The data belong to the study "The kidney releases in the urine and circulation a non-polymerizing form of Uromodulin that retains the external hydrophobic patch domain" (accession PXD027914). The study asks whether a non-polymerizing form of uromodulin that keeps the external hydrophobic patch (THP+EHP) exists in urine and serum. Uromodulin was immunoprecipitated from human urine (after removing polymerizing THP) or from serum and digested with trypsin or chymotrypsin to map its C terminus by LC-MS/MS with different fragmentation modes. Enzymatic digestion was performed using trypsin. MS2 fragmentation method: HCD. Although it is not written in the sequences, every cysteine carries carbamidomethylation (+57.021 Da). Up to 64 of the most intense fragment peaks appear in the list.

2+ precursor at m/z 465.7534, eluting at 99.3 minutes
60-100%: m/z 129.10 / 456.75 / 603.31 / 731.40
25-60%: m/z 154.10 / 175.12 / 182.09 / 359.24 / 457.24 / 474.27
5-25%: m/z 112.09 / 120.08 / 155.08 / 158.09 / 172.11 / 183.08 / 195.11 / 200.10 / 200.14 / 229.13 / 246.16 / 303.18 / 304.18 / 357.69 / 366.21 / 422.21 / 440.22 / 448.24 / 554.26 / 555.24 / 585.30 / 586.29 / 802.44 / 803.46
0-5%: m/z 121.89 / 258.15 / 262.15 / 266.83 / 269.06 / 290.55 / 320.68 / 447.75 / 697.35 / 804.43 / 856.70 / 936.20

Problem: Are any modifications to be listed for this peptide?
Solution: No.

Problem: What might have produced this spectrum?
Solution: QAKEDLAR (very strong, 99%)

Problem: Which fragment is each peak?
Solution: y1 = 175.12, y2 = 246.16, y3 = 359.24, y4 = 474.27, y5 = 603.31, y6 = 731.40, y6²⁺ = 366.21, y7 = 802.44, b2 = 200.10, b4 = 457.24, y1-NH3 = 158.09, y2-NH3 = 229.13, y5-H2O = 585.30, y5-NH3 = 586.29, y6-NH3²⁺ = 357.69, b2-H2O = 182.09, b2-NH3 = 183.08, b4-NH3 = 440.22, b5-H2O = 554.26, b5-NH3 = 555.24, a2 = 172.11, prec-H2O²⁺ = 456.75, AK internal = 200.14, imm. R-NH3 = 112.09

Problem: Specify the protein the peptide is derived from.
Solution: Keratin, type II cytoskeletal 2 epidermal (KRT2, P35908), residues 451 to 458; it is shared, with other genes numbering 1.

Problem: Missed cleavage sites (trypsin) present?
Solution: 1 found, after K3.

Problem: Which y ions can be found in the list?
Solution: y1, y2, y3, y4, y5, y6 and y7.

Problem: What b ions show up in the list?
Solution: b2 and b4.